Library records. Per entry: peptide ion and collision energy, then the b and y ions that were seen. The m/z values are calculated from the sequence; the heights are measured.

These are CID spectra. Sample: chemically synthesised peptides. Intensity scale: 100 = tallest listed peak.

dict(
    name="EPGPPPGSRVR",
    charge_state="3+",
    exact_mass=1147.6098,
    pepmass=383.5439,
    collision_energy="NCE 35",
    msms={137.597: (1, "y(2)²⁺"), 175.119: (1, "y(1)"), 227.103: (1, "b(2)"), 259.164: (1, "y(4)²⁺"), 274.187: (12, "y(2)"), 284.124: (1, "b(3)"), 287.675: (6, "y(5)²⁺"), 336.201: (32, "y(6)²⁺"), 381.177: (1, "b(4)"), 384.727: (5, "y(7)²⁺"), 430.288: (2, "y(3)"), 433.254: (5, "y(8)²⁺"), 438.222: (2, "b(9)²⁺"), 461.764: (100, "y(9)²⁺"), 487.756: (1, "b(10)²⁺"), 510.291: (2, "y(10)²⁺"), 517.320: (2, "y(4)"), 574.342: (1, "y(5)"), 575.282: (3, "b(6)"), 632.304: (1, "b(7)"), 671.395: (1, "y(6)"), 865.500: (1, "y(8)")}
)

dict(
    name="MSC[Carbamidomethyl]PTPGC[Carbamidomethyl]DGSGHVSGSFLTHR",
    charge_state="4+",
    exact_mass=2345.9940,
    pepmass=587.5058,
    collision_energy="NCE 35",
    msms={175.119: (2, "y(1)"), 176.108: (1, "y(4)³⁺"), 207.116: (1, "y(3)²⁺"), 219.080: (4, "b(2)"), 225.131: (1, "y(5)³⁺"), 254.142: (1, "y(6)³⁺"), 273.149: (1, "y(7)³⁺"), 302.159: (2, "y(8)³⁺"), 312.178: (3, "y(2)"), 335.182: (1, "y(9)³⁺"), 337.193: (2, "y(5)²⁺"), 379.110: (26, "b(3)"), 380.868: (1, "y(10)³⁺"), 399.876: (1, "y(11)³⁺"), 409.219: (1, "y(7)²⁺"), 413.226: (16, "y(3)"), 447.893: (18, "y(13)³⁺"), 452.735: (2, "y(8)²⁺"), 476.163: (2, "b(4)"), 486.236: (11, "y(14)³⁺"), 502.270: (3, "y(9)²⁺"), 526.310: (10, "y(4)"), 539.579: (15, "y(15)³⁺"), 558.586: (5, "y(16)³⁺"), 570.799: (11, "y(10)²⁺"), 590.937: (40, "y(17)³⁺"), 599.310: (5, "y(11)²⁺"), 624.620: (20, "y(18)³⁺"), 642.826: (10, "y(12)²⁺"), 671.337: (32, "y(13)²⁺"), 672.742: (1, "b(13)²⁺"), 673.378: (5, "y(5)"), 722.276: (1, "b(14)²⁺"), 724.968: (2, "b(21)³⁺"), 728.850: (37, "y(14)²⁺"), 731.285: (4, "b(7)"), 760.410: (2, "y(6)"), 765.792: (1, "b(15)²⁺"), 794.303: (3, "b(16)²⁺"), 808.865: (15, "y(15)²⁺"), 817.432: (6, "y(7)"), 837.376: (20, "y(16)²⁺"), 837.819: (20, "b(17)²⁺"), 885.902: (100, "y(17)²⁺"), 891.316: (1, "b(8)"), 904.464: (12, "y(8)"), 911.353: (10, "b(18)²⁺"), 936.426: (3, "y(18)²⁺"), 967.895: (1, "b(19)²⁺"), 984.953: (21, "y(19)²⁺"), 1003.532: (4, "y(9)"), 1006.343: (2, "b(9)"), 1018.419: (1, "b(20)²⁺"), 1150.396: (1, "b(11)"), 1197.612: (1, "y(11)"), 1207.418: (1, "b(12)"), 1341.666: (1, "y(13)")}
)

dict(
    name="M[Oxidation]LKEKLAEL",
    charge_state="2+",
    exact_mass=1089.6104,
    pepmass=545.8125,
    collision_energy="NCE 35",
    msms={261.127: (18, "b(2)"), 261.145: (18, "y(2)"), 287.184: (1, "y(5)²⁺"), 332.182: (4, "y(3)"), 351.705: (1, "y(6)²⁺"), 380.225: (3, "b(6)²⁺"), 389.222: (4, "b(3)"), 415.744: (23, "b(7)²⁺"), 415.753: (23, "y(7)²⁺"), 445.266: (4, "y(4)"), 472.295: (8, "y(8)²⁺"), 480.265: (100, "b(8)²⁺"), 518.264: (16, "b(4)"), 573.361: (10, "y(5)"), 646.359: (9, "b(5)"), 702.403: (30, "y(6)"), 759.443: (18, "b(6)"), 830.480: (62, "b(7)"), 830.498: (62, "y(7)"), 943.582: (3, "y(8)"), 959.523: (4, "b(8)")}
)

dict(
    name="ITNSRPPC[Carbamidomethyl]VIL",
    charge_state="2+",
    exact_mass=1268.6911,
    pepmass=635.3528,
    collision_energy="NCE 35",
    msms={215.139: (1, "b(2)"), 245.186: (5, "y(2)"), 329.182: (1, "b(3)"), 335.188: (1, "b(6)²⁺"), 344.254: (1, "y(3)"), 416.214: (1, "b(4)"), 463.729: (1, "b(8)²⁺"), 471.266: (1, "y(8)²⁺"), 513.263: (31, "b(9)²⁺"), 528.287: (4, "y(9)²⁺"), 569.805: (100, "b(10)²⁺"), 572.315: (43, "b(5)"), 578.811: (3, "y(10)²⁺"), 601.338: (1, "y(5)"), 669.368: (1, "b(6)"), 698.391: (44, "y(6)"), 766.421: (1, "b(7)"), 854.492: (2, "y(7)"), 926.451: (3, "b(8)"), 941.524: (2, "y(8)"), 1025.520: (26, "b(9)"), 1055.567: (7, "y(9)"), 1138.604: (1, "b(10)"), 1156.614: (1, "y(10)")}
)

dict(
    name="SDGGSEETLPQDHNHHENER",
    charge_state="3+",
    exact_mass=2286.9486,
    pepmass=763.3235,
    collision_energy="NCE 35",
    msms={317.109: (1, "b(4)"), 404.141: (1, "b(5)"), 411.186: (1, "y(6)²⁺"), 418.204: (2, "y(3)"), 468.208: (1, "y(7)²⁺"), 533.184: (1, "b(6)"), 536.737: (9, "y(8)²⁺"), 547.247: (2, "y(4)"), 658.280: (7, "y(10)²⁺"), 662.226: (4, "b(7)"), 677.281: (4, "b(13)²⁺"), 684.306: (9, "y(5)"), 706.806: (100, "y(11)²⁺"), 802.832: (2, "b(15)²⁺"), 813.872: (42, "y(13)²⁺"), 821.365: (2, "y(6)"), 871.362: (1, "b(16)²⁺"), 876.358: (6, "b(9)"), 878.393: (29, "y(14)²⁺"), 935.408: (5, "y(7)"), 935.883: (5, "b(17)²⁺"), 942.915: (20, "y(15)²⁺"), 986.431: (16, "y(16)²⁺"), 1057.426: (2, "b(19)²⁺"), 1072.467: (3, "y(8)"), 1100.966: (1, "y(19)²⁺"), 1101.469: (1, "b(11)"), 1216.496: (2, "b(12)")}
)

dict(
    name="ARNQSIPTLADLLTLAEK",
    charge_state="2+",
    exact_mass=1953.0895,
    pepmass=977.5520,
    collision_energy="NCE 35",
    msms={276.155: (1, "y(2)"), 342.188: (3, "b(3)"), 347.193: (16, "y(3)"), 460.277: (13, "y(4)"), 470.247: (6, "b(4)"), 487.282: (2, "y(9)²⁺"), 491.277: (3, "b(9)²⁺"), 557.279: (11, "b(5)"), 561.324: (23, "y(5)"), 584.309: (10, "b(11)²⁺"), 594.348: (4, "y(11)²⁺"), 640.852: (16, "b(12)²⁺"), 670.363: (98, "b(6)"), 674.408: (15, "y(6)"), 697.394: (10, "b(13)²⁺"), 699.416: (5, "y(13)²⁺"), 747.917: (8, "b(14)²⁺"), 767.416: (3, "b(7)"), 787.492: (58, "y(7)"), 804.459: (11, "b(15)²⁺"), 806.961: (13, "y(15)²⁺"), 839.978: (9, "b(16)²⁺"), 863.983: (12, "y(16)²⁺"), 868.464: (18, "b(8)"), 902.519: (27, "y(8)"), 904.499: (14, "b(17)²⁺"), 981.548: (4, "b(9)"), 1052.585: (26, "b(10)"), 1086.641: (6, "y(10)"), 1167.612: (100, "b(11)"), 1187.688: (3, "y(11)"), 1280.696: (28, "b(12)"), 1284.741: (98, "y(12)"), 1393.780: (43, "b(13)"), 1397.825: (8, "y(13)"), 1484.857: (3, "y(14)"), 1494.828: (15, "b(14)"), 1607.911: (26, "b(15)"), 1612.916: (1, "y(15)"), 1678.949: (35, "b(16)"), 1726.958: (7, "y(16)"), 1807.991: (20, "b(17)")}
)

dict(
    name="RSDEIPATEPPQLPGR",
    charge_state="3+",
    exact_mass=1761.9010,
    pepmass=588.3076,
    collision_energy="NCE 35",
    msms={175.119: (1, "y(1)"), 221.642: (1, "y(4)²⁺"), 232.140: (1, "y(2)"), 244.140: (1, "b(2)"), 301.151: (1, "b(5)²⁺"), 329.193: (7, "y(3)"), 334.198: (2, "y(6)²⁺"), 349.677: (1, "b(6)²⁺"), 359.167: (1, "b(3)"), 382.724: (100, "y(7)²⁺"), 385.196: (1, "b(7)²⁺"), 435.719: (5, "b(8)²⁺"), 442.277: (2, "y(4)"), 447.246: (2, "y(8)²⁺"), 488.210: (1, "b(4)"), 497.769: (3, "y(9)²⁺"), 500.241: (22, "b(9)²⁺"), 533.288: (1, "y(10)²⁺"), 548.767: (5, "b(10)²⁺"), 570.336: (5, "y(5)"), 581.814: (29, "y(11)²⁺"), 597.293: (1, "b(11)²⁺"), 601.294: (13, "b(5)"), 638.356: (1, "y(12)²⁺"), 661.323: (2, "b(12)²⁺"), 667.389: (7, "y(6)"), 698.347: (1, "b(6)"), 702.878: (1, "y(13)²⁺"), 717.865: (12, "b(13)²⁺"), 760.391: (1, "y(14)²⁺"), 764.441: (46, "y(7)"), 766.391: (2, "b(14)²⁺"), 769.384: (4, "b(7)"), 794.902: (1, "b(15)²⁺"), 870.432: (3, "b(8)"), 893.484: (2, "y(8)"), 994.532: (1, "y(9)"), 999.474: (29, "b(9)"), 1065.569: (1, "y(10)"), 1162.621: (1, "y(11)")}
)

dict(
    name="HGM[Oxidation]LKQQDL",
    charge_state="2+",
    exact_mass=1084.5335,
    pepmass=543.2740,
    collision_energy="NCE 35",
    msms={195.088: (11, "b(2)"), 228.107: (7, "b(4)²⁺"), 247.129: (4, "y(2)"), 292.155: (1, "b(5)²⁺"), 316.174: (1, "y(5)²⁺"), 342.123: (3, "b(3)"), 356.184: (3, "b(6)²⁺"), 372.716: (1, "y(6)²⁺"), 375.187: (4, "y(3)"), 420.213: (22, "b(7)²⁺"), 446.234: (20, "y(7)²⁺"), 455.207: (20, "b(4)"), 477.727: (100, "b(8)²⁺"), 503.246: (6, "y(4)"), 583.302: (13, "b(5)"), 631.341: (8, "y(5)"), 711.361: (6, "b(6)"), 744.425: (6, "y(6)"), 839.419: (3, "b(7)"), 891.460: (9, "y(7)"), 948.482: (15, "y(8)"), 954.446: (1, "b(8)")}
)

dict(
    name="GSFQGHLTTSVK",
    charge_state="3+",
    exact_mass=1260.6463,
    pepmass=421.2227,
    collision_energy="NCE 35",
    msms={145.061: (4, "b(2)"), 147.113: (1, "y(1)"), 167.110: (1, "y(3)²⁺"), 246.181: (1, "y(2)"), 268.158: (1, "y(5)²⁺"), 292.129: (1, "b(3)"), 307.638: (1, "b(6)²⁺"), 324.700: (1, "y(6)²⁺"), 333.213: (1, "y(3)"), 364.180: (1, "b(7)²⁺"), 393.229: (5, "y(7)²⁺"), 414.704: (2, "b(8)²⁺"), 421.740: (1, "y(8)²⁺"), 434.261: (2, "y(4)"), 465.227: (1, "b(9)²⁺"), 477.209: (8, "b(5)"), 485.769: (23, "y(9)²⁺"), 535.309: (4, "y(5)"), 559.304: (100, "y(10)²⁺"), 602.820: (1, "y(11)²⁺"), 614.268: (1, "b(6)"), 648.393: (4, "y(6)"), 727.352: (1, "b(7)"), 785.452: (1, "y(7)"), 828.400: (1, "b(8)"), 842.473: (1, "y(8)"), 929.448: (1, "b(9)"), 1016.480: (1, "b(10)")}
)

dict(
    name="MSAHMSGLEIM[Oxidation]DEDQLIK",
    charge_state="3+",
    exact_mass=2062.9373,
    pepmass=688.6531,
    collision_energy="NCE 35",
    msms={219.080: (2, "b(2)"), 251.173: (10, "y(4)²⁺"), 260.197: (10, "y(2)"), 290.117: (4, "b(3)"), 323.128: (1, "b(6)²⁺"), 373.208: (11, "y(6)²⁺"), 373.281: (11, "y(3)"), 408.181: (1, "b(8)²⁺"), 427.176: (3, "b(4)"), 430.722: (3, "y(7)²⁺"), 472.702: (24, "b(9)²⁺"), 501.340: (8, "y(4)"), 504.239: (46, "y(8)²⁺"), 529.244: (45, "b(10)²⁺"), 558.216: (5, "b(5)"), 560.781: (100, "y(9)²⁺"), 602.762: (83, "b(11)²⁺"), 616.366: (30, "y(5)"), 625.303: (16, "y(10)²⁺"), 645.248: (10, "b(6)"), 660.275: (36, "b(12)²⁺"), 702.270: (2, "b(7)"), 710.355: (2, "y(12)²⁺"), 724.796: (22, "b(13)²⁺"), 745.409: (20, "y(6)"), 753.871: (4, "y(13)²⁺"), 815.354: (37, "b(8)"), 819.392: (4, "y(14)²⁺"), 846.339: (27, "b(15)²⁺"), 860.436: (92, "y(7)"), 923.440: (3, "y(16)²⁺"), 944.396: (90, "b(9)"), 966.956: (3, "y(17)²⁺"), 1007.471: (88, "y(8)"), 1057.480: (31, "b(10)"), 1120.555: (12, "y(9)"), 1204.516: (4, "b(11)"), 1249.598: (3, "y(10)"), 1319.543: (1, "b(12)"), 1419.704: (1, "y(12)"), 1448.585: (1, "b(13)"), 1804.755: (1, "b(16)")}
)

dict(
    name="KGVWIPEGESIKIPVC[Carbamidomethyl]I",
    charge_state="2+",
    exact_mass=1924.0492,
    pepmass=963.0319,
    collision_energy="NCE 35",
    msms={285.192: (1, "b(3)"), 292.133: (10, "y(2)"), 391.201: (1, "y(3)"), 434.240: (1, "b(8)²⁺"), 465.278: (1, "y(8)²⁺"), 471.271: (6, "b(4)"), 488.254: (49, "y(4)"), 542.277: (1, "b(10)²⁺"), 558.310: (1, "y(10)²⁺"), 584.355: (49, "b(5)"), 601.338: (11, "y(5)"), 662.867: (1, "b(12)²⁺"), 671.358: (3, "y(12)²⁺"), 681.408: (1, "b(6)"), 719.409: (10, "b(13)²⁺"), 727.900: (2, "y(13)²⁺"), 729.433: (10, "y(6)"), 767.935: (4, "b(14)²⁺"), 810.451: (9, "b(7)"), 817.469: (9, "b(15)²⁺"), 842.517: (3, "y(7)"), 867.472: (3, "b(8)"), 870.474: (1, "y(15)²⁺"), 897.485: (18, "b(16)²⁺"), 898.984: (4, "y(16)²⁺"), 929.549: (7, "y(8)"), 996.515: (8, "b(9)"), 1058.591: (2, "y(9)"), 1083.547: (4, "b(10)"), 1115.613: (8, "y(10)"), 1196.631: (21, "b(11)"), 1244.656: (3, "y(11)"), 1324.726: (21, "b(12)"), 1341.708: (91, "y(12)"), 1437.810: (100, "b(13)"), 1454.792: (6, "y(13)"), 1534.863: (1, "b(14)"), 1633.931: (3, "b(15)"), 1640.872: (4, "y(14)"), 1739.940: (1, "y(15)"), 1793.962: (1, "b(16)"), 1796.962: (1, "y(16)")}
)

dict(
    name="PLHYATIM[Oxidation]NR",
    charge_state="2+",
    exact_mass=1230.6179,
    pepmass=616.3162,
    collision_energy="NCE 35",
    msms={175.119: (1, "y(1)"), 211.144: (1, "b(2)"), 289.162: (1, "y(2)"), 342.179: (1, "b(6)²⁺"), 348.203: (10, "b(3)"), 361.187: (2, "y(6)²⁺"), 436.197: (5, "y(3)"), 472.239: (1, "b(8)²⁺"), 511.248: (100, "y(8)²⁺"), 511.266: (100, "b(4)"), 529.260: (1, "b(9)²⁺"), 549.281: (6, "y(4)"), 567.790: (8, "y(9)²⁺"), 582.303: (9, "b(5)"), 650.329: (12, "y(5)"), 683.351: (4, "b(6)"), 721.366: (28, "y(6)"), 796.435: (2, "b(7)"), 884.429: (37, "y(7)"), 943.471: (1, "b(8)"), 1021.488: (7, "y(8)"), 1057.514: (1, "b(9)"), 1134.572: (1, "y(9)")}
)

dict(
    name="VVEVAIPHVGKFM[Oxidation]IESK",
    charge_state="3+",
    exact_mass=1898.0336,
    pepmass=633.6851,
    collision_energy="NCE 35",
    msms={182.097: (1, "y(3)²⁺"), 199.144: (4, "b(2)"), 234.145: (1, "y(2)"), 312.157: (1, "y(5)²⁺"), 328.187: (4, "b(3)"), 363.187: (2, "y(3)"), 423.248: (1, "b(8)²⁺"), 427.255: (2, "b(4)"), 476.271: (2, "y(4)"), 478.250: (1, "y(8)²⁺"), 498.292: (4, "b(5)"), 501.293: (1, "b(10)²⁺"), 527.784: (1, "y(9)²⁺"), 565.340: (1, "b(11)²⁺"), 596.313: (2, "y(10)²⁺"), 611.376: (3, "b(6)"), 623.307: (2, "y(5)"), 644.840: (12, "y(11)²⁺"), 701.382: (10, "y(12)²⁺"), 708.429: (1, "b(7)"), 712.392: (16, "b(13)²⁺"), 736.900: (27, "y(13)²⁺"), 768.934: (8, "b(14)²⁺"), 770.375: (1, "y(6)"), 786.434: (24, "y(14)²⁺"), 833.455: (3, "b(15)²⁺"), 845.488: (1, "b(8)"), 850.956: (100, "y(15)²⁺"), 876.971: (1, "b(16)²⁺"), 898.470: (1, "y(7)"), 900.490: (4, "y(16)²⁺"), 944.556: (1, "b(9)"), 955.492: (1, "y(8)"), 1001.578: (1, "b(10)"), 1054.560: (1, "y(9)"), 1129.673: (1, "b(11)"), 1288.672: (1, "y(11)")}
)